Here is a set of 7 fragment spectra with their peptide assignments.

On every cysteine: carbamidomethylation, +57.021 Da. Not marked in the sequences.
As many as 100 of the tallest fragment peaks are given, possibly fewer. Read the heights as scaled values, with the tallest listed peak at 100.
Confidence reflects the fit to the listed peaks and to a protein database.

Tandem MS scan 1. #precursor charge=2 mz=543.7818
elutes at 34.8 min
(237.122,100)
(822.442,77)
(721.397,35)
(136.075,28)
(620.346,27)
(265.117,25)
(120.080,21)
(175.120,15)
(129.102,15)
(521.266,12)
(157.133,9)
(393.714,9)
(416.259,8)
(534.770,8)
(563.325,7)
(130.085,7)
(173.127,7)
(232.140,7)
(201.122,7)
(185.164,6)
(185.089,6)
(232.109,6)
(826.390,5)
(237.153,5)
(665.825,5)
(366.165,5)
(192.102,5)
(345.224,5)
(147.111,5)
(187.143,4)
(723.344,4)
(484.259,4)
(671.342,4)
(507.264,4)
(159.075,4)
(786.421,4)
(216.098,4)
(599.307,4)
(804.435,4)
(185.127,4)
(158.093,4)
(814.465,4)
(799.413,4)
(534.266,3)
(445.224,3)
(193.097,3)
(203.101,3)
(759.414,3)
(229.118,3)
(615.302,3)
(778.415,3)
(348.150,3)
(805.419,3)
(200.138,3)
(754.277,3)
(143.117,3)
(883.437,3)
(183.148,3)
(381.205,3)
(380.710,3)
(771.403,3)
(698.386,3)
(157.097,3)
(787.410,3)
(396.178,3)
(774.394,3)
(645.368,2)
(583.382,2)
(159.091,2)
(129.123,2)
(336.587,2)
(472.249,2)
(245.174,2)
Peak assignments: 175.120: y1, 232.140: y2, 345.224: y3, 416.259: y4, 563.325: y5, 620.346: y6, 721.397: y7, 822.442: y8, 265.117: b2, 366.165: b3, 158.093: y1-NH3, 804.435: y8-H2O, 805.419: y8-NH3, 348.150: b3-H2O, 237.122: a2, 534.770: precursor-H2O++, 157.133: AL-CO internal, 159.075: TG internal, 185.089: TT-H2O internal, 185.127: AL internal, 203.101: TT internal, 120.080: Imm-F, 136.075: Imm-Y
Leading candidate: TYTTGFALGR
Reliability: 99%
Modified residues: none
Mass error: -1.4 ppm
Precursor neutral mass: 1085.549 Da

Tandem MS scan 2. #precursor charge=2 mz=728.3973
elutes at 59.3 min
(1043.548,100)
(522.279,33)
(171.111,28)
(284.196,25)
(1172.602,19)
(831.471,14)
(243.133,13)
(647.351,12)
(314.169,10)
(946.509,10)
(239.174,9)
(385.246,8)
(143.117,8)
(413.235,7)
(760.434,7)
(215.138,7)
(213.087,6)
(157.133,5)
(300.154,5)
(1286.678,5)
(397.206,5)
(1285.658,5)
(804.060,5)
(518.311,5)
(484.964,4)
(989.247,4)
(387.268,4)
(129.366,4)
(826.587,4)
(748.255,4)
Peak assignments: 387.268: y3, 518.311: y4, 647.351: y5, 760.434: y6, 831.471: y7, 946.509: y8, 1043.548: y9, 522.279: y9++, 1172.602: y10, 1285.658: y11, 171.111: b2, 284.196: b3, 413.235: b4, 143.117: a2, 385.246: a4, 213.087: PD internal, 215.138: IE-CO internal, 243.133: IE internal, 300.154: DAL internal, 314.169: AIE internal, 397.206: PDAL internal
Leading candidate: VAIEPDALEMVLR
Reliability: 99%
Modified residues: none
Mass error: -0.2 ppm
Precursor neutral mass: 1454.780 Da

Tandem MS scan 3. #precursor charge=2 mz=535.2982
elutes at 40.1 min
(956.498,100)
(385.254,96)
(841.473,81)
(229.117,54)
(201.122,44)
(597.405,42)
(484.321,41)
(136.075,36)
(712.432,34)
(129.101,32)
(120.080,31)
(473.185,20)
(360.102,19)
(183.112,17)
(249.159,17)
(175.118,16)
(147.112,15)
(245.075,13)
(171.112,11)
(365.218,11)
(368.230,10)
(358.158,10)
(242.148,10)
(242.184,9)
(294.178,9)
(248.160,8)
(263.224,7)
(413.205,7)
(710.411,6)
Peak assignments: 175.118: y1, 385.254: y3, 484.321: y4, 597.405: y5, 712.432: y6, 841.473: y7, 956.498: y8, 229.117: b2, 358.158: b3, 473.185: b4, 368.230: y3-NH3, 201.122: a2, 245.075: DE internal, 360.102: DED internal
Leading candidate: IDEDLVPIR
Reliability: 99%
Modified residues: none
Mass error: +0.3 ppm
Precursor neutral mass: 1068.582 Da

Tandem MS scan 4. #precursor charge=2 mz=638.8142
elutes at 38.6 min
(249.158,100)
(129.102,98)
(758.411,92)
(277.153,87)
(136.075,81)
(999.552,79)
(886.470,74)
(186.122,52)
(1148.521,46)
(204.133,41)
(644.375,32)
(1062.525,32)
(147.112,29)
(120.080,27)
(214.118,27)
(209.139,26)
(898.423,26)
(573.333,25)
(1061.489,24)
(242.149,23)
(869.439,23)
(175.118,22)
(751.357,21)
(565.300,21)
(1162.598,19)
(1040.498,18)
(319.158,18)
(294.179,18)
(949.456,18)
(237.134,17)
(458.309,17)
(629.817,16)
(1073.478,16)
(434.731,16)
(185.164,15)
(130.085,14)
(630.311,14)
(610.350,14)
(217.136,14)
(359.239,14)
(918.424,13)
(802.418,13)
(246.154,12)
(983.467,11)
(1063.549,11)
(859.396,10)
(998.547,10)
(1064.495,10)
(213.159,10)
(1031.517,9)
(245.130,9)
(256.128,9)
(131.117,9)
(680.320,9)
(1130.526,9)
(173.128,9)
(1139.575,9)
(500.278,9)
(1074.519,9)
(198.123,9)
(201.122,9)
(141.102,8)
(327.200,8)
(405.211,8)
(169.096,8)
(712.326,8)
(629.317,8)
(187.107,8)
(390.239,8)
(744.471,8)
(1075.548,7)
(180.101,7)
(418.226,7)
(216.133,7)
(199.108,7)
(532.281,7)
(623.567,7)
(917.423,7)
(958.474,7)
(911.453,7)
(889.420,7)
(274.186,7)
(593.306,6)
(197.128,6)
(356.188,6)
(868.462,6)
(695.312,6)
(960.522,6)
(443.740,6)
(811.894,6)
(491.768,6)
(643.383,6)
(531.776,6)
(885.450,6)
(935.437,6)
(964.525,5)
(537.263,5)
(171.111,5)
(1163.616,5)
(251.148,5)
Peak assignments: 147.112: y1, 294.179: y2, 537.263: y5, 911.453: y8, 1040.498: y9, 1139.575: y10, 237.134: b2, 593.306: b5, 983.467: b9, 1130.526: b10, 129.102: y1-H2O, 130.085: y1-NH3, 277.153: y2-NH3, 209.139: a2, 629.817: precursor-H2O++, 630.311: precursor-NH3++, 120.080: Imm-F
Leading candidate: HVENLFGADFK
Reliability: 90%
Modified residues: none
Mass error: -8.6 ppm
Precursor neutral mass: 1275.614 Da

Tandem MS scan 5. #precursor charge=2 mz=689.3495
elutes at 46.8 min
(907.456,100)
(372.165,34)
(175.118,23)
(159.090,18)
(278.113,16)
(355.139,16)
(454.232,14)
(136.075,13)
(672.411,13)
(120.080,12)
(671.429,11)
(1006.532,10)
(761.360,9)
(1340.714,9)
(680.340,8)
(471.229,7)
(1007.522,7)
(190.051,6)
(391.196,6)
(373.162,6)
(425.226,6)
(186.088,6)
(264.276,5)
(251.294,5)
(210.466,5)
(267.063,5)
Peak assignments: 175.118: y1, 907.456: y8, 454.232: y8++, 1006.532: y9, 186.088: b2, 372.165: b3, 471.229: b4, 355.139: b3-NH3, 680.340: precursor-H2O++, 120.080: Imm-F, 159.090: Imm-W
Leading candidate: QGWVPQVFSSSR
Reliability: 90%
Modified residues: none
Mass error: +0.5 ppm
Precursor neutral mass: 1376.684 Da

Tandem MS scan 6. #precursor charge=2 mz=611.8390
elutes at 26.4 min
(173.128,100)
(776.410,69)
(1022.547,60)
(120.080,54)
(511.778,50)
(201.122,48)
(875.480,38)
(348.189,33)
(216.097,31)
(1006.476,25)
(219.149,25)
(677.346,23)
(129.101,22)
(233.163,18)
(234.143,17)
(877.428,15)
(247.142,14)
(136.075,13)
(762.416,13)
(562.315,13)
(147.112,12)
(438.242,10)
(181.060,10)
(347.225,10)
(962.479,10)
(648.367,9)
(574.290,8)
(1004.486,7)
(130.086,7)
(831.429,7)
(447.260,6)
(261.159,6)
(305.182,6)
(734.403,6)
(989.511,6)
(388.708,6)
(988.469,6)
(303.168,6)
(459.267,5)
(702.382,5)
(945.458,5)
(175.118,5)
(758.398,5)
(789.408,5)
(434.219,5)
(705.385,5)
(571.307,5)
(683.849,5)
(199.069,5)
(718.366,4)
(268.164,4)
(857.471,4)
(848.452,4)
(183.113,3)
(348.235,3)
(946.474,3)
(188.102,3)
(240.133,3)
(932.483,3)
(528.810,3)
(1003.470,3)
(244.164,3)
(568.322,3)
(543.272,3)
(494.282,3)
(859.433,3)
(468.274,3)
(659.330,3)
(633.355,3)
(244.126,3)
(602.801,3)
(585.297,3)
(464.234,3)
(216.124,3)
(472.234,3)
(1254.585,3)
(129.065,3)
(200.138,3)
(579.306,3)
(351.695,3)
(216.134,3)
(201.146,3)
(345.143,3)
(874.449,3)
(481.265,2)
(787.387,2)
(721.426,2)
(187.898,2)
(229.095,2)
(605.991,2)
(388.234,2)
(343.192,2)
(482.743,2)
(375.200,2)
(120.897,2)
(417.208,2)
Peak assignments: 147.112: y1, 234.143: y2, 305.182: y3, 434.219: y4, 562.315: y5, 677.346: y6, 776.410: y7, 388.708: y7++, 875.480: y8, 438.242: y8++, 1022.547: y9, 511.778: y9++, 568.322: y10++, 201.122: b2, 348.189: b3, 447.260: b4, 989.511: b9, 129.101: y1-H2O, 130.086: y1-NH3, 216.134: y2-H2O, 659.330: y6-H2O, 758.398: y7-H2O, 857.471: y8-H2O, 183.113: b2-H2O, 173.128: a2, 219.149: FV-CO internal, 233.163: IF-CO internal, 244.126: DK internal, 247.142: FV internal, 261.159: IF internal, 472.234: VDKE internal, 120.080: Imm-F
Leading candidate: SIFVVDKEASK
Reliability: 99%
Modified residues: none
Mass error: +2.4 ppm
Precursor neutral mass: 1221.663 Da

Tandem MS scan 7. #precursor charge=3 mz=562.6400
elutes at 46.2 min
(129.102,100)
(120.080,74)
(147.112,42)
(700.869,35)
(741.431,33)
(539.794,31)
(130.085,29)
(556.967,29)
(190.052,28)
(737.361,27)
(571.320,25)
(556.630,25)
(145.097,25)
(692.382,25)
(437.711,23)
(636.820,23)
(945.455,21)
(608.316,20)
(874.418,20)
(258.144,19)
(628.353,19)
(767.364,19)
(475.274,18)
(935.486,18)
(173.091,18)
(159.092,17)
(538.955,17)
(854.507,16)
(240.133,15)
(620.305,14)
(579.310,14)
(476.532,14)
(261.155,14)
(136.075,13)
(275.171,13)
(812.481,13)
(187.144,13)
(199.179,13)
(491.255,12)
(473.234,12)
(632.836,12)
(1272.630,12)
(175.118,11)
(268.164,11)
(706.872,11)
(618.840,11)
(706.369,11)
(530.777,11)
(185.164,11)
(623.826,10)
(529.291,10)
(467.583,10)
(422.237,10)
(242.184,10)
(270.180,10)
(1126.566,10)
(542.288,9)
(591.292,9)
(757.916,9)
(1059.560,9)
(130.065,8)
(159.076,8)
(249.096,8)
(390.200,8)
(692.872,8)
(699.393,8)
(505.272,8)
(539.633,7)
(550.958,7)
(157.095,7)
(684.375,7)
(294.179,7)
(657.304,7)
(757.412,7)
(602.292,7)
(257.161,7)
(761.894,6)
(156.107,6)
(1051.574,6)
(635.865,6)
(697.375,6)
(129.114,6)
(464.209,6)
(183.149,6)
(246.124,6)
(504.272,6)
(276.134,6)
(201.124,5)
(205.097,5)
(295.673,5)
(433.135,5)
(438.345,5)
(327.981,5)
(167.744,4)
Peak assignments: 147.112: y1, 275.171: y2, 422.237: y3, 608.316: y4, 737.361: y5, 874.418: y6, 437.711: y6++, 945.455: y7, 473.234: y7++, 579.310: y9++, 1272.630: y10, 636.820: y10++, 700.869: y11++, 467.583: y11+++, 757.412: y12++, 505.272: y12+++, 538.955: y13+++, 173.091: b2, 529.291: b5, 812.481: b8, 475.274: b9++, 539.794: b10++, 632.836: b11++, 706.369: b12++, 129.102: y1-H2O, 130.085: y1-NH3, 257.161: y2-H2O, 258.144: y2-NH3, 591.292: y4-NH3, 268.164: b3-H2O, 623.826: b11-H2O++, 761.894: b13-NH3++, 145.097: a2, 556.630: precursor-H2O+++, 556.967: precursor-NH3+++, 242.184: IK internal, 276.134: FQ internal, 120.080: Imm-F, 159.092: Imm-W, 706.872: b12++ isotope, 757.916: y12++ isotope
Leading candidate: ATIKDVIAHEWFQK
Reliability: 99%
Modified residues: none
Mass error: +2.7 ppm
Precursor neutral mass: 1684.898 Da

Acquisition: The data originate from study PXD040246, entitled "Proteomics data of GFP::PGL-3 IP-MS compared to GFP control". The sample comes from Caenorhabditis elegans. The peptides result from digestion with trypsin. Fragmentation by HCD; spectra measured on Orbitrap Exploris 480.